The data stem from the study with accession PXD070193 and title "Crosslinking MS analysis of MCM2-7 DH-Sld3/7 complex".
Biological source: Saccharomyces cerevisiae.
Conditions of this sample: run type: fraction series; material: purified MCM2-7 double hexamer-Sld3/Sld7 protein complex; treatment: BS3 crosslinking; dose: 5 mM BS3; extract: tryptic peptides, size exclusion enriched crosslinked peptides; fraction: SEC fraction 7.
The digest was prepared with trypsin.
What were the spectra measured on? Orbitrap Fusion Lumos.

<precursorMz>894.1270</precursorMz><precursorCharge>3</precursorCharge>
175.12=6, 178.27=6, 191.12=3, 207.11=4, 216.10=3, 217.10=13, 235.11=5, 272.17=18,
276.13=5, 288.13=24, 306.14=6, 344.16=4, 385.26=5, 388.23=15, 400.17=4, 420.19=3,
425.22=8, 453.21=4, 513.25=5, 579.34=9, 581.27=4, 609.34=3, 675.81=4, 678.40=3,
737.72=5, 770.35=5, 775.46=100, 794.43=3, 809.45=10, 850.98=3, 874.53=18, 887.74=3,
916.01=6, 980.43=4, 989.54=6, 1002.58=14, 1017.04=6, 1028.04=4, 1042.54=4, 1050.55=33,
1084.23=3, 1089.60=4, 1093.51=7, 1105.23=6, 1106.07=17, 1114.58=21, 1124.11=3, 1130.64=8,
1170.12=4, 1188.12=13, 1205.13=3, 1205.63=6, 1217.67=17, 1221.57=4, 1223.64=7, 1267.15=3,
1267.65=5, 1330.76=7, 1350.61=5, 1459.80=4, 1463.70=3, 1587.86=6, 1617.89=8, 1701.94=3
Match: FSAFQE[-18.0106]C[+57.0215]KIQELSQQVPVGHIPR
Estimated probability: 90%
Modified residues: dehydration on E6 and carbamidomethylation on C7
Theoretical neutral mass: 2679.3591 Da
Explained intensity: 82%
Bond coverage: 19 of 22
Protein match: DNA replication licensing factor MCM7 (MCM7, P38132)
Position in protein: 307-329
Protein's organism: Saccharomyces cerevisiae
Precursor neutral mass: 2679.359 Da
Fragment ions:
mz,ion
175.12,y1
207.11,a2
216.10,int. SQ
217.10,b2-H2O
235.11,b2
272.17,y2
276.13,int. FQ
288.13,b3-H2O
306.14,b3
344.16,int. SQQ
385.26,y3
388.23,y7 2+
400.17,int. E[-18.0106]C[+57.0215]K
425.22,a4
453.21,b4
513.25,int. E[-18.0106]C[+57.0215]KI
579.34,y5
581.27,b5
609.34,y11 2+
675.81,b11 2+
678.40,y6
775.46,y7
794.43,y14 2+
850.98,y15 2+
874.53,y8
980.43,b8
1002.58,y9
1050.55,y18 2+
1093.51,b9
1106.07,y19-NH3 2+
1114.58,y19 2+
1130.64,y10
1188.12,y20 2+
1217.67,y11
1221.57,b10
1223.64,y21 2+
1267.15,y22 2+
1267.65,y22 2+ isotope
1330.76,y12
1350.61,b11
1459.80,y13
1463.70,b12
1587.86,y14